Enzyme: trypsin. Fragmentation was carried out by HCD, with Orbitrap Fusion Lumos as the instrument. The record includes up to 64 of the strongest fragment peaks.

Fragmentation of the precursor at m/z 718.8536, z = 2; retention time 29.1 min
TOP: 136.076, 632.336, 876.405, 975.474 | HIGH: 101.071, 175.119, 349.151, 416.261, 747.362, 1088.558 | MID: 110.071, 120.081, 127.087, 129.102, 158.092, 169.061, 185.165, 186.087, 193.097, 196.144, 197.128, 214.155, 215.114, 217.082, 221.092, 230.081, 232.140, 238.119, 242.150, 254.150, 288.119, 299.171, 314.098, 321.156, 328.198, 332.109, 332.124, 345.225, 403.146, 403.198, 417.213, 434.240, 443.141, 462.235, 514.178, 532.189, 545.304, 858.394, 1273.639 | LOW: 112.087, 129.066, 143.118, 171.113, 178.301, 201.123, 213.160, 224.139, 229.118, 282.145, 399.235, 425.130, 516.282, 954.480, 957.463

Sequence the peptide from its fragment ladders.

The 2+ precursor ion, m/z 718.8536, has neutral mass 1435.693 Da.

y series | from C-terminus | start H2O + H+ (19.018):
y1 175.119: +156.101 = R
y2 232.140: +57.021 = G
y3 345.225: +113.085 = L/I
y4 416.261: +71.036 = A
y5 545.304: +129.043 = E
y6 632.336: +87.032 = S
y7 747.362: +115.026 = D
y8 876.405: +129.043 = E
y9 975.474: +99.069 = V
y10 1088.558: +113.084 = L/I
y12 1273.639: +185.081 = tentatively A + N, or G + Q, order unknown
MH+ minus the last y ion: 163.06 = Y

From a start of one proton (1.007), the b ions read from the N-terminal end:
b2 221.092: +220.085 = tentatively G + Y, order unknown
b3 349.151: +128.059 = Q
b4 462.235: +113.084 = L/I

From b 221.092, y 1273.639 and the neutral mass: 57.02 = G

The matched sequence, YGQLVEDSEALGR, has a theoretical mass of 1435.694 Da. The steps do not tell L from I, so the letters chosen there are not shown by the ladders.

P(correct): 99%
Fragment matches: imm Q at 101.071, imm R-NH3 at 112.087, imm Y at 136.076, int. LG-CO at 143.118, y1-NH3 at 158.092, int. LG at 171.113, y1 at 175.119, int. LV-CO at 185.165, int. GQ at 186.087, a2 at 193.097, int. VE-CO at 201.123, int. LV at 213.160, int. QL-CO at 214.155, y2-NH3 at 215.114, int. SE at 217.082, b2 at 221.092, int. VE at 229.118, y2 at 232.140, int. QL at 242.150, int. SEA at 288.119, int. GQL at 299.171, int. EDS-H2O at 314.098, a3 at 321.156, y3-NH3 at 328.198, int. EDS at 332.109, b3-NH3 at 332.124, y3 at 345.225, b3 at 349.151, y4-NH3 at 399.235, int. DSEA at 403.146, y4 at 416.261, a4 at 434.240, b4 at 462.235, y5 at 545.304, y6 at 632.336, y7 at 747.362, y8-H2O at 858.394, y8 at 876.405, y9-H2O at 957.463, y9 at 975.474, y10 at 1088.558, y12 at 1273.639